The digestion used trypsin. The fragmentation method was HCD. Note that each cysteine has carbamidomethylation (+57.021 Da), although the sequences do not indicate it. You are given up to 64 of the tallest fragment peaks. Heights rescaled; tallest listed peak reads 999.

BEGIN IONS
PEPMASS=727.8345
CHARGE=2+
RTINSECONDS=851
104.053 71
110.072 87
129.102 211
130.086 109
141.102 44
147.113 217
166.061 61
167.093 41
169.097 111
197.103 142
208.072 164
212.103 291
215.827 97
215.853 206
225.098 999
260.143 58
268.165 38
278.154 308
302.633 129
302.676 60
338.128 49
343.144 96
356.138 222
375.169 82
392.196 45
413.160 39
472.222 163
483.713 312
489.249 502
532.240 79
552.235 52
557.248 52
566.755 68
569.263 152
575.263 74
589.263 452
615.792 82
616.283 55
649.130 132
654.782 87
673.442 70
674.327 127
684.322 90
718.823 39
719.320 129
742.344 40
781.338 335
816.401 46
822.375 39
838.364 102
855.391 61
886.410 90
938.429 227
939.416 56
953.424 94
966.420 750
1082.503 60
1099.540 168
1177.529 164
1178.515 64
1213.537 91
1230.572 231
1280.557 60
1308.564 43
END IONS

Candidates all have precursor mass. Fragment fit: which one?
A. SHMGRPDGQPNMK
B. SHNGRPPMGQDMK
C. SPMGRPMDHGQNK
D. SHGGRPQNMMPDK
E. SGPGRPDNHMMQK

A; SHMGRPDGQPNMK.

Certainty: high
Annotated peaks: [(104.053, "imm M"), (110.072, "imm H"), (129.102, "y1-H2O"), (130.086, "y1-NH3"), (147.113, "y1"), (197.103, "a2"), (212.103, "int(PN)"), (225.098, "b2"), (260.143, "y2-H2O"), (278.154, "y2"), (338.128, "b3-H2O"), (343.144, "int(PNM)"), (356.138, "b3"), (375.169, "y3-NH3"), (392.196, "y3"), (413.160, "b4"), (472.222, "y4-NH3"), (483.713, "b9²⁺"), (489.249, "y4"), (532.240, "b10²⁺"), (552.235, "b5-NH3"), (569.263, "b5"), (589.263, "b11²⁺"), (615.792, "y11²⁺"), (654.782, "b12²⁺"), (674.327, "y6"), (684.322, "y12²⁺"), (718.823, "precursor-H2O²⁺"), (719.320, "precursor-NH3²⁺"), (781.338, "b7"), (838.364, "b8"), (886.410, "y8"), (938.429, "a9"), (966.420, "b9"), (1082.503, "y10-NH3"), (1099.540, "y10"), (1177.529, "b11"), (1213.537, "y11-NH3"), (1230.572, "y11"), (1280.557, "a12"), (1308.564, "b12")]